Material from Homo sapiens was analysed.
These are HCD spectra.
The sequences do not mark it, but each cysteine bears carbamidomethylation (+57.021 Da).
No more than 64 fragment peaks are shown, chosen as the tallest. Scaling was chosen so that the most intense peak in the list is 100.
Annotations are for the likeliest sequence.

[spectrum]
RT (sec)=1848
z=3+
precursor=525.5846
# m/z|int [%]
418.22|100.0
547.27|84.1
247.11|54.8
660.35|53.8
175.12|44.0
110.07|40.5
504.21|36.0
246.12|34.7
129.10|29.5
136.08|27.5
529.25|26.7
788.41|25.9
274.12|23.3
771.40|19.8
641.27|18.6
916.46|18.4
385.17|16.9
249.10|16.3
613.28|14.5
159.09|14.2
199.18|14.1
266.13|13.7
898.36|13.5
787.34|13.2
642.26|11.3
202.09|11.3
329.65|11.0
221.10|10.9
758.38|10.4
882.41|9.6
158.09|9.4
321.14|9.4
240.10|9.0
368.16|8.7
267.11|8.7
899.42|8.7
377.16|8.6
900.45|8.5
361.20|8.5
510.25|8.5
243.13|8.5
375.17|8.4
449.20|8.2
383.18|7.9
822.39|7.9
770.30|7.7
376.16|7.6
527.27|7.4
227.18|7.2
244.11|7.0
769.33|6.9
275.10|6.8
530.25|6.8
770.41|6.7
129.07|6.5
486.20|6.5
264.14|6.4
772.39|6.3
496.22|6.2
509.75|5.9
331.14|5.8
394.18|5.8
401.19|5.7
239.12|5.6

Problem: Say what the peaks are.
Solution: 175.12: y1 +R; 361.20: y2 +W; 418.22: y3 +G; 547.27: y4 +E; 660.35: y5 +L; 788.41: y6 +Q; 916.46: y7 +Q; 527.27: y8^2 +H; 787.34: b6; 158.09: y1-17; 401.19: y3-17; 529.25: y4-18; 274.12: b2-18; 275.10: b2-17; 375.17: b3-18; 376.16: b3-17; 504.21: b4-18; 641.27: b5-18; 642.26: b5-17; 321.14: b5-18^2; 769.33: b6-18; 385.17: b6-18^2; 449.20: b7-18^2; 264.14: a2; 239.12: internal EH-28; 243.13: internal LE; 244.11: internal GW; 249.10: internal EH-18; 266.13: internal HQ; 267.11: internal EH; 368.16: internal TEH; 394.18: internal HQQ; 496.22: internal TEHQ; 110.07: immonium H; 136.08: immonium Y; 159.09: immonium W

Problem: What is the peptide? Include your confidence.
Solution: QYTEHQQLEGWR
Posterior probability: 0.99

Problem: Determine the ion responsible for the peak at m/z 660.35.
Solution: The identity of the m/z 660.35 peak is y5: the last 5 residues (LEGWR), charge 1+.

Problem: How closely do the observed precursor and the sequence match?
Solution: Theoretical m/z 525.5831; mass error +2.9 ppm.

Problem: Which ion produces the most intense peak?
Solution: Peak at m/z 418.22, assigned y3: the last 3 residues (GWR), charge 1+.

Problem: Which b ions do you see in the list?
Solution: b6.